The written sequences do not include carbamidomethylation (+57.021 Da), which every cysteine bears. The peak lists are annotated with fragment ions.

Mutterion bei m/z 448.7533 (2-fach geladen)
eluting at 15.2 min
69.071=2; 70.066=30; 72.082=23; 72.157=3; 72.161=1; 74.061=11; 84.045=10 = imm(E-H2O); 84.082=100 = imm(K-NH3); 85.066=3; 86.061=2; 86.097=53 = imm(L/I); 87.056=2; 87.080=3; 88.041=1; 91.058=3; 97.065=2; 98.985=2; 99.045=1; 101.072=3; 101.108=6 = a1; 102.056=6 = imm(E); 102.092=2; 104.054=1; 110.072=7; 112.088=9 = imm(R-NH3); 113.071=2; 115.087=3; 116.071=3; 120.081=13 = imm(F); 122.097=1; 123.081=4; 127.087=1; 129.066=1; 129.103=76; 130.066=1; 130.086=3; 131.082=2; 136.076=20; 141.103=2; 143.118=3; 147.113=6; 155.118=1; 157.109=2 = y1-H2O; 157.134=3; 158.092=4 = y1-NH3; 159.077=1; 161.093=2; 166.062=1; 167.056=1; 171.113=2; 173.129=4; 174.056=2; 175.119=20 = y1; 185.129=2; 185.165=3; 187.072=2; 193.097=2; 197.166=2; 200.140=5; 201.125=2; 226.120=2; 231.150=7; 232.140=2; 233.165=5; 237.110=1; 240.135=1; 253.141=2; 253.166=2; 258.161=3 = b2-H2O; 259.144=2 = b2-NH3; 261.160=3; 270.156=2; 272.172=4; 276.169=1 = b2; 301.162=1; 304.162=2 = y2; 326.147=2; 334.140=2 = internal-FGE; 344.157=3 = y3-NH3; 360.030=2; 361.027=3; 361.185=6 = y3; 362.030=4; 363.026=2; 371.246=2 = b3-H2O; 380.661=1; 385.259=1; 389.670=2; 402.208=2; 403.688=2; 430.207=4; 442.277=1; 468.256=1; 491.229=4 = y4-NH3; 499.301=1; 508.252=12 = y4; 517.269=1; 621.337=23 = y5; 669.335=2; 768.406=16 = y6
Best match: KFLFGER
Probability: 0.99
Mods: none; Monoisotopic mass: 895.4916 Da; Mass error: +0.5 ppm; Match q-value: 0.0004; Source protein: Small ribosomal subunit protein uS2 (rpsB, A0A0K2GB56); Protein positions: 29-35; Organism: Nitrospira moscoviensis; Measured neutral mass: 895.492 Da; Order not shown by the fragments: none

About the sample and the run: The sample is from Nitrospira moscoviensis. The sample: strain: M-1; genome: NZ_CP011801.1; material: cells; medium: NOB mineral salts medium with nitrite; setting: membrane bioreactor, steady state; extract: membrane protein fraction (DDM solubilised). The peptides result from digestion with trypsin. Spectra from Q Exactive.